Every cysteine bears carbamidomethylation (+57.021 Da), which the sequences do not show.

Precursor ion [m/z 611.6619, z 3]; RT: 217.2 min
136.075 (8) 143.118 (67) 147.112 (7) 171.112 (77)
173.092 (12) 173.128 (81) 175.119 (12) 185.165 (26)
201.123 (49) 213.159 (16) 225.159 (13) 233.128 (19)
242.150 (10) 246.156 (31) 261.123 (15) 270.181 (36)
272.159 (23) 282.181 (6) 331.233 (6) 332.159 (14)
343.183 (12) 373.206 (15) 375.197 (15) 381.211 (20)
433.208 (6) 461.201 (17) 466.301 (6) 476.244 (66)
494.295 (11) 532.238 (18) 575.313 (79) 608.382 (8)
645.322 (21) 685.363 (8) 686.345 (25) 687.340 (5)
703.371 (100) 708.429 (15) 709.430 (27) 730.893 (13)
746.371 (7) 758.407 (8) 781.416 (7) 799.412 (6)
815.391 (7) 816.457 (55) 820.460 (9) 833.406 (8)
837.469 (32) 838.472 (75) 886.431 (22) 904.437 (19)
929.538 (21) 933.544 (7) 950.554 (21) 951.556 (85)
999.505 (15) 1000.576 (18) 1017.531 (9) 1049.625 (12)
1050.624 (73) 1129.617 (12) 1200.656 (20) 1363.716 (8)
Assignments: y6 (703.371); a2 (173.128); y5 (575.313); y4 (476.244); y7 (816.457); b2 (201.123); y2 (246.156); b7-H2O (686.345); b3 (272.159); b9-H2O (886.431); int. PYAEAL (645.322); y8 (929.538); y11 (1200.656); b9 (904.437); int. PY-CO (233.128); y9 (1000.576); int. PYAEA (532.238); int. PYAE (461.201); int. PY (261.123); b10-H2O (999.505); y3 (375.197); b4 (373.206); int. PYA (332.159); y13++ (730.893); int. AT (173.092); y1 (175.119); y10 (1129.617); y6-H2O++ (343.183); int. LQ (242.150); b10 (1017.531); b8 (833.406); immonium Y (136.075); y6-H2O (685.363); y12 (1363.716); b8-H2O (815.391); y14++ (781.416); int. ATPY (433.208)
Putative peptide: SLATPYAEALLQVTEAR
Match confidence: 99%
Modified residues: none
Calculated monoisotopic mass: 1831.9680 Da
Error: -2.2 ppm
Intensity explained: 57%
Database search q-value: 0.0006
Precursor neutral mass: 1831.964 Da
Cleavage: one end was not made by the enzyme
Residues the ladder does not order: S1-L2

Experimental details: Proteolysis: trypsin. Recorded with HCD fragmentation (instrument: Q Exactive).